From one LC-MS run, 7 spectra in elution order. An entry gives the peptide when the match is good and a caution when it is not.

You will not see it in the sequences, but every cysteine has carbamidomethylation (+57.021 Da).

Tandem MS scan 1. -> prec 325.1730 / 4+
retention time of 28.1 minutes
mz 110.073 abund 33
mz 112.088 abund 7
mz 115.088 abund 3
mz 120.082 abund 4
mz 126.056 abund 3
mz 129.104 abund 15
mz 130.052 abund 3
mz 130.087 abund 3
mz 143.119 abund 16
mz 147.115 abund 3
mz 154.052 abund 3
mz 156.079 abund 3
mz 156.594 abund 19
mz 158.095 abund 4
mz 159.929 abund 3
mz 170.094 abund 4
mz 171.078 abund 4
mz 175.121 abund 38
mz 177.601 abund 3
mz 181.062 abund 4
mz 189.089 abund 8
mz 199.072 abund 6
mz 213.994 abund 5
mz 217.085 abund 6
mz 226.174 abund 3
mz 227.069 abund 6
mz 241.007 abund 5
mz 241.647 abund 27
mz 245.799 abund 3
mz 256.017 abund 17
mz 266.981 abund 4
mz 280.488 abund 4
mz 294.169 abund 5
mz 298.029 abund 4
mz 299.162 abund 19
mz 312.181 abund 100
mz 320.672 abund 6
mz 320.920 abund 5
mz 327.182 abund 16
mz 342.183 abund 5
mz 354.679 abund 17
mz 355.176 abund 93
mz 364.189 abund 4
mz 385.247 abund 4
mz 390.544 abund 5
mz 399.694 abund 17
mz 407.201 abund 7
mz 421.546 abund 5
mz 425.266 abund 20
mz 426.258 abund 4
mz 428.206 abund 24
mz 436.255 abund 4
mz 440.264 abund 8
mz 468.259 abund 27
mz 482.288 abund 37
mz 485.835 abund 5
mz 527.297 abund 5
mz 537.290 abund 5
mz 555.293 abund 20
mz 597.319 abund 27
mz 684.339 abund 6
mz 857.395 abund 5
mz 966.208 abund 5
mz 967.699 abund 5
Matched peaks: 110.073 immonium H; 112.088 immonium R-17; 156.594 y2^2; 158.095 y1-17; 175.121 y1; 177.601 b3-18^2; 189.089 int SE-28; 199.072 b2-17; 217.085 int SE; 241.647 y4^2; 294.169 y2-18; 299.162 y5^2; 312.181 y2; 320.672 precursor-18^4; 320.920 precursor-17^4; 342.183 b6-18^2; 354.679 y6-18^2; 355.176 b3-17; 390.544 y10^3; 399.694 b7-18^2; 407.201 y7^2; 425.266 y3; 428.206 b8-18^2; 468.259 b4-17; 482.288 y4; 555.293 b5-17; 597.319 y5; 684.339 b6-17
Best candidate: QSRLSEDGLHR
Posterior probability: 99%
Theoretical neutral mass: 1296.6535 Da; Error: +7.3 ppm; From protein: Transcription factor ETV6 (ETV6, P41212)

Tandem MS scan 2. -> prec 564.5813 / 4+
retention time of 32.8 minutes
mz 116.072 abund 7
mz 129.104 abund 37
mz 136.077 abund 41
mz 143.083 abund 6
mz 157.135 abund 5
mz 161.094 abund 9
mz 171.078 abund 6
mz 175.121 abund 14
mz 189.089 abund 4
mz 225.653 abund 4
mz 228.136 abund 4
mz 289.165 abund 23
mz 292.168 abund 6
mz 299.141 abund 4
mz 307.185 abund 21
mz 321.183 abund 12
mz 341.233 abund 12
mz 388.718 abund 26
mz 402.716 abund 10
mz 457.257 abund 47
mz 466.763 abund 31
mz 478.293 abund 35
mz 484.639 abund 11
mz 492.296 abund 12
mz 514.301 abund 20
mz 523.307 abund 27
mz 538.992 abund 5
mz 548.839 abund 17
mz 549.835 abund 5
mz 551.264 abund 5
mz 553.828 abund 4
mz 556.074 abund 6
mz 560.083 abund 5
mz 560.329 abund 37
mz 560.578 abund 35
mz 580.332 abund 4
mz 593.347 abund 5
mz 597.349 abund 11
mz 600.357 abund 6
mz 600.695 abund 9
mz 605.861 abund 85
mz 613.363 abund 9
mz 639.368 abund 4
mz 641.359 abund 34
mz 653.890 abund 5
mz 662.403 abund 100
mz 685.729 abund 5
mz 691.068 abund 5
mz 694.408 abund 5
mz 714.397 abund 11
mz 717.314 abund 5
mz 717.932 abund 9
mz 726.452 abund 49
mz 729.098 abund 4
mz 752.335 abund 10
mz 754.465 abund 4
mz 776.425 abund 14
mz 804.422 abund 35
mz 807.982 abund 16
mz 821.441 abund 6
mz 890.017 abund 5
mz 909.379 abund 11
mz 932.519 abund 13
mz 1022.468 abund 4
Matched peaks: 136.077 immonium Y; 157.135 a2; 175.121 y1; 228.136 int LN; 292.168 int YK; 321.183 b5^2; 341.233 b3; 402.716 b6^2; 457.257 y4; 466.763 b7^2; 478.293 b4; 484.639 y12^3; 492.296 y8^2; 514.301 b8-18^2; 523.307 b8^2; 538.992 y13^3; 548.839 y9^2; 560.083 precursor-18^4; 560.329 precursor-17^4; 560.578 precursor-17^4 13C; 580.332 b9^2; 593.347 y14^3; 597.349 y10-17^2; 600.357 b14^3; 600.695 b14^3 13C; 605.861 y10^2; 613.363 a5; 641.359 b5; 653.890 y11-17^2; 662.403 y11^2; 691.068 y16^3; 694.408 b17^3; 714.397 y6; 717.932 y12-17^2; 726.452 y12^2; 776.425 a6; 804.422 b6; 807.982 y13^2; 932.519 b7
Best candidate: ALRHYYKLNIIRKEPGQR
Posterior probability: 99%
Theoretical neutral mass: 2254.2811 Da; Error: +6.6 ppm; From protein: Transcription factor ETV6 (ETV6, P41212)

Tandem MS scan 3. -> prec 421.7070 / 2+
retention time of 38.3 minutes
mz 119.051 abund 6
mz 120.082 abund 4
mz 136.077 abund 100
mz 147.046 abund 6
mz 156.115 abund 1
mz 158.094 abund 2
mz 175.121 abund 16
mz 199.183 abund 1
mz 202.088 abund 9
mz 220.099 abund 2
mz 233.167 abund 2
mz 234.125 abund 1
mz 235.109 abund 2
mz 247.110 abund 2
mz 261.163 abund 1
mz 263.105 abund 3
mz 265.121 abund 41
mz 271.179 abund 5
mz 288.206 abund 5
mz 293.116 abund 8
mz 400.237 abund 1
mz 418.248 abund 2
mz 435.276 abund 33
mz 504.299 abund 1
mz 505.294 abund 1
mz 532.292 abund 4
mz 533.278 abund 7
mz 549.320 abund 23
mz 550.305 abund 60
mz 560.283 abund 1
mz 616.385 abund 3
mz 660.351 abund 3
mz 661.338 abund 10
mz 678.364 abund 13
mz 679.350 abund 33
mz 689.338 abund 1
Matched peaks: 120.082 immonium F; 136.077 immonium Y; 158.094 y1-17; 175.121 y1; 233.167 int FI-28; 235.109 int N(+0.98)F-28; 261.163 int FI; 263.105 int N(+0.98)F; 265.121 a2; 271.179 y2-17; 288.206 y2; 293.116 b2; 418.248 y3-17; 435.276 y3; 532.292 y4-18; 533.278 y4-17; 550.305 y4; 661.338 y5-18; 679.350 y5
Best candidate: YEN(+0.98)FIR
Posterior probability: 50%
Runners-up: YEN(+0.98)FLR 50%
Leucine and isoleucine cannot be told apart here.

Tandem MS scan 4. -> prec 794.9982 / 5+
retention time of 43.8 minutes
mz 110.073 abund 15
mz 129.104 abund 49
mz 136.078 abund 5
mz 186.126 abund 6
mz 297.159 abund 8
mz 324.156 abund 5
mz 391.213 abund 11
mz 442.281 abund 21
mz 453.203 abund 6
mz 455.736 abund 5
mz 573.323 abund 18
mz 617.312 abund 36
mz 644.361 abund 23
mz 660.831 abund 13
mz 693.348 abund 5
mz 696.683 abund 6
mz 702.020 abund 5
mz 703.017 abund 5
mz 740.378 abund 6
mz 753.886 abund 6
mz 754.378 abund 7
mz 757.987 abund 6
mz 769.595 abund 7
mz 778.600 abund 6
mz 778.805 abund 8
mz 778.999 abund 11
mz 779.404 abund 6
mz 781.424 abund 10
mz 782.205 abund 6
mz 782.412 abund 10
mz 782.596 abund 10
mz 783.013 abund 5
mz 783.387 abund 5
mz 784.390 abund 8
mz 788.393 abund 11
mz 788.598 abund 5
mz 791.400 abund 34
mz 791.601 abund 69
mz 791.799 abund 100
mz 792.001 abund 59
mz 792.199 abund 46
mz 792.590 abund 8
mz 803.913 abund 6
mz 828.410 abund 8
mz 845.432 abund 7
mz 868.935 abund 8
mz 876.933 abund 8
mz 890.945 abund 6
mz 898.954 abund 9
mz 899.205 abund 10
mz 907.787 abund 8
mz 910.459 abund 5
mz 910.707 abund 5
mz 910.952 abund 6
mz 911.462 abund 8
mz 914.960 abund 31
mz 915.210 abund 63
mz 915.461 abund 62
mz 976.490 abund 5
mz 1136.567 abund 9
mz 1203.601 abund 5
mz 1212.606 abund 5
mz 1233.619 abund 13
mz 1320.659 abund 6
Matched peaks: 110.073 immonium H; 136.078 immonium Y; 297.159 b3-18; 324.156 int PPE; 391.213 y7^2; 442.281 y4; 453.203 int PPEE; 455.736 y8^2; 573.323 y5; 617.312 y11^2; 644.361 y6; 660.831 y12^2; 753.886 y14^2; 781.424 y7; 782.205 precursor-64^5; 782.412 precursor-64^5 13C; 791.400 precursor-18^5; 791.601 precursor-17^5; 791.799 precursor-17^5 13C; 792.001 precursor-17^5 13C2; 792.199 precursor-17^5 13C3; 868.935 y16^2; 910.459 y8; 1136.567 y10; 1233.619 y11; 1320.659 y12
Best candidate: EGKPINLSHREDLAYM(+15.99)NHIMVSVSPPEEHAMPIGR
Posterior probability: 50%
Runners-up: EGKPINLSHREDLAYMNHIM(+15.99)VSVSPPEEHAMPIGR 40%
Same sequence; the site is what is uncertain.
From protein: Transcription factor ETV6 (ETV6, P41212)

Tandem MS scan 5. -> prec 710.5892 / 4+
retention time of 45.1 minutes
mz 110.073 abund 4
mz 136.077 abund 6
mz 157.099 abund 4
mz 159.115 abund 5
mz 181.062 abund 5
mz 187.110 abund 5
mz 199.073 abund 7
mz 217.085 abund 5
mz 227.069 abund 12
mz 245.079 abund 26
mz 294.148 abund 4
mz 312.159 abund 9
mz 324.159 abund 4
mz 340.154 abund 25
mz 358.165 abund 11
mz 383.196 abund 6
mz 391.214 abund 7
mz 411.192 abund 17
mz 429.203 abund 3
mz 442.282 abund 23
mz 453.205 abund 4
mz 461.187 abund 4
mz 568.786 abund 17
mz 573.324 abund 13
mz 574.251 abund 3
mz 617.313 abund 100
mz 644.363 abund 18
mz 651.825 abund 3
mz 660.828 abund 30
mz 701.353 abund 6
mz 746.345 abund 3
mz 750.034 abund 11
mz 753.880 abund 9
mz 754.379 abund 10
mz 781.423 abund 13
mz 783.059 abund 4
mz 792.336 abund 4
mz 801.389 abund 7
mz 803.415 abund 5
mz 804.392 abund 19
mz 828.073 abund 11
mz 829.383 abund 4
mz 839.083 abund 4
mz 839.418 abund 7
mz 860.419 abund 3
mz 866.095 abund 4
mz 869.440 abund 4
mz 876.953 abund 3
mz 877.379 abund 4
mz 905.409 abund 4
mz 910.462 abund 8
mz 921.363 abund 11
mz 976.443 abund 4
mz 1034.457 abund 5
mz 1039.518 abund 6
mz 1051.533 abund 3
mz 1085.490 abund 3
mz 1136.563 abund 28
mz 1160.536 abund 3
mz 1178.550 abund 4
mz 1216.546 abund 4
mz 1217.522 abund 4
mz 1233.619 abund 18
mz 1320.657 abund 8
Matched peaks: 110.073 immonium H; 136.077 immonium Y; 159.115 int VS-28; 187.110 int VS; 217.085 a2; 227.069 b2-18; 245.079 b2; 324.159 int PPE; 340.154 b3-18; 358.165 b3; 391.214 y7^2; 411.192 b4-18; 429.203 b4; 442.282 y4; 453.205 int PPEE; 568.786 y10^2; 573.324 y5; 574.251 b5-18; 617.313 y11^2; 644.363 y6; 651.825 y12-18^2; 660.828 y12^2; 701.353 y13-18^2; 750.034 y20^3; 753.880 y14^2; 754.379 y14^2 13C; 781.423 y7; 803.415 y15^2; 804.392 y21^3; 828.073 y22^3; 860.419 y16-17^2; 910.462 y8; 1039.518 y9; 1085.490 b9-18; 1136.563 y10; 1233.619 y11; 1320.657 y12
Best candidate: EDLAYM(+15.99)NHIMVSVSPPEEHAMPIGR
Posterior probability: 70%
Runners-up: EDLAYMNHIM(+15.99)VSVSPPEEHAMPIGR 30%
Same sequence; the site is what is uncertain.
From protein: Transcription factor ETV6 (ETV6, P41212)

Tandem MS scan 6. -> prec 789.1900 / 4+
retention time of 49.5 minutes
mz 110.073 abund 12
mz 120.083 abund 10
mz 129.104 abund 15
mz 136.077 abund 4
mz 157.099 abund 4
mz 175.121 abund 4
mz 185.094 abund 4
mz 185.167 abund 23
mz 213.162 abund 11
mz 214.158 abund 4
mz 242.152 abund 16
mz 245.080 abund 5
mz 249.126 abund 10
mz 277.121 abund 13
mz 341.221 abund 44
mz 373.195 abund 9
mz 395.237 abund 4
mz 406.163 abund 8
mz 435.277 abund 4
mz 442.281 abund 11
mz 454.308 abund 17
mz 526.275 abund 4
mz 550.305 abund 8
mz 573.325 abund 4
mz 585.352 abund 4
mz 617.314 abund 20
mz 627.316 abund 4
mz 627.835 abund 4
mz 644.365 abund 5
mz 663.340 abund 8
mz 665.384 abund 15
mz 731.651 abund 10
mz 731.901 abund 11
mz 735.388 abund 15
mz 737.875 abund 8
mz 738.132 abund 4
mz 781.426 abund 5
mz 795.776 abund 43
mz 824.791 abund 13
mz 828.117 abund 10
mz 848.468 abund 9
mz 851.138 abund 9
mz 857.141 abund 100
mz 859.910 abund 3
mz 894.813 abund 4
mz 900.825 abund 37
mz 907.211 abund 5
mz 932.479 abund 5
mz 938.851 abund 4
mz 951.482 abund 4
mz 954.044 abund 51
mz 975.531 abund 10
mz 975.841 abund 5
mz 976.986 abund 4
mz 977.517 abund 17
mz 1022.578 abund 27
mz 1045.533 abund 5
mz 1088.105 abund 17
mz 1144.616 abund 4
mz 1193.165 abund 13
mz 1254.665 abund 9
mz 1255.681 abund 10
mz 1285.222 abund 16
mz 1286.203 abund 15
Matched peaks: 110.073 immonium H; 120.083 immonium F; 157.099 int PS-28; 175.121 y1; 185.094 int PS; 185.167 a2; 213.162 b2; 214.158 int IQ-28; 242.152 int IQ; 341.221 b3; 373.195 int QLM; 454.308 b4; 526.275 int PSPIM; 585.352 b5; 663.340 int PSPIMH; 665.384 y5; 795.776 y20^3; 824.791 y21^3; 848.468 b8-18; 857.141 y22^3; 900.825 y23^3; 954.044 y16^2; 1022.578 y17^2; 1088.105 y18^2; 1193.165 y20^2; 1285.222 y22^2
Best candidate: VIQLMPSPIMHPLILNPRHSVDFKQSR
Posterior probability: 90%
Theoretical neutral mass: 3152.7103 Da; Error: +6.5 ppm; From protein: Transcription factor ETV6 (ETV6, P41212)

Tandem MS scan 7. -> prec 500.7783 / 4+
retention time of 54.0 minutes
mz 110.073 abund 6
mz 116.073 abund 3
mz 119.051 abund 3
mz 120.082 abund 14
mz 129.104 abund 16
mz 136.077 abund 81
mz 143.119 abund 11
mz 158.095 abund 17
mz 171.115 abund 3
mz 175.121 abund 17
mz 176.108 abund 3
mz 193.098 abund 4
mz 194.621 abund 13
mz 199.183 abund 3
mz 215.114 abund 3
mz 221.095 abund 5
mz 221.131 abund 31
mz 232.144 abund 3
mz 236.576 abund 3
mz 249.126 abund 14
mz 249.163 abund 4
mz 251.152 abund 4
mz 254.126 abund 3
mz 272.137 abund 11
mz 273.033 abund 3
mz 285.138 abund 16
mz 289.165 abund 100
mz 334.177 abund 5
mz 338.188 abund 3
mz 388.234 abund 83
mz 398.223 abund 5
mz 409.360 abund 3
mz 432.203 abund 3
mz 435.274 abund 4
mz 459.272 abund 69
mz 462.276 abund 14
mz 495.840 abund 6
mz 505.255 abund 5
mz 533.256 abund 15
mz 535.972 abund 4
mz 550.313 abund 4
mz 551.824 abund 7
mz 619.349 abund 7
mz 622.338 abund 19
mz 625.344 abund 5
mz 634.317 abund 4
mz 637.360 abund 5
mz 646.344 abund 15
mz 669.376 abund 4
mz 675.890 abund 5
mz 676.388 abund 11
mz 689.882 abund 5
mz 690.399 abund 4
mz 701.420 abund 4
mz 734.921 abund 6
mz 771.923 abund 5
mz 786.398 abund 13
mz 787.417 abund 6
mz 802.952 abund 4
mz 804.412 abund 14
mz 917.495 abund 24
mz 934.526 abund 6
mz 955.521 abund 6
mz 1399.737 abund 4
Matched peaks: 110.073 immonium H; 120.082 immonium F; 136.077 immonium Y; 143.119 int AV-28; 158.095 y1-17; 171.115 int AV; 175.121 y1; 193.098 int GY-28; 194.621 y4^2; 215.114 y2-17; 221.095 int GY; 221.131 a2; 232.144 y2; 249.126 b2; 251.152 int HL; 272.137 y3-17; 285.138 int FH; 289.165 y3; 334.177 int GYL; 338.188 int HLS; 388.234 y4; 398.223 int FHL; 459.272 y5; 462.276 int LKGY; 533.256 b4; 622.338 y6; 646.344 b5; 669.376 y13-17^2; 689.882 b12^2; 786.398 b7-18; 802.952 y15^2; 804.412 b7; 917.495 b8
Best candidate: TFFHLSALKGYLYAVGGR
Posterior probability: 99%
Theoretical neutral mass: 1999.0680 Da; Error: +8.1 ppm; From protein: Kelch-like protein 13 (KLHL13, Q9P2N7)

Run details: Sample organism: Homo sapiens. Cleavage enzyme: trypsin. Fragmentation was done with HCD.